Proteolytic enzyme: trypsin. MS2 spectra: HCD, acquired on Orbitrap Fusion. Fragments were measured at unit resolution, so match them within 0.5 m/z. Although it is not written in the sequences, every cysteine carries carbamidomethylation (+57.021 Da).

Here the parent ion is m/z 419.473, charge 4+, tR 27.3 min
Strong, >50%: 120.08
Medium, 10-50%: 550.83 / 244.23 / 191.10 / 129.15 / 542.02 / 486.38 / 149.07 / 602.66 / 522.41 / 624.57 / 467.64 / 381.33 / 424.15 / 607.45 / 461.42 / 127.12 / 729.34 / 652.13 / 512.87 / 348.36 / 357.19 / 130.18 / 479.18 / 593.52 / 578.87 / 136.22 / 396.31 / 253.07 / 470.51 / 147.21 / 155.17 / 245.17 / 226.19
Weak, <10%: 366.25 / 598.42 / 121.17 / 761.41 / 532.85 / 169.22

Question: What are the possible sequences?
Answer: AFGPVVRDHSHDLPK, probability 99%

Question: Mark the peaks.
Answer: 120.08 = F immonium; 244.23 = y(2); 191.10 = a(2); 129.15 = y(1)-18; 602.66 = y(10)^2 or b(11)^2; 729.34 = y(13)^2; 652.13 = y(11)^2; 357.19 = y(3); 593.52 = b(11)-18^2 or y(10)-18^2; 147.21 = y(1); 226.19 = y(2)-18

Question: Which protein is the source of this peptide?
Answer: Large ribosomal subunit protein uL4 (rplD, A9W4Q2), residues 88 to 102.

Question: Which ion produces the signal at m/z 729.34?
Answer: m/z 729.34 is assigned as y(13)^2, that is, the last 13 residues (GPVVRDHSHDLPK), charge 2+.

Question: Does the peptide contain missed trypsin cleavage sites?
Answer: missed=1; after R7.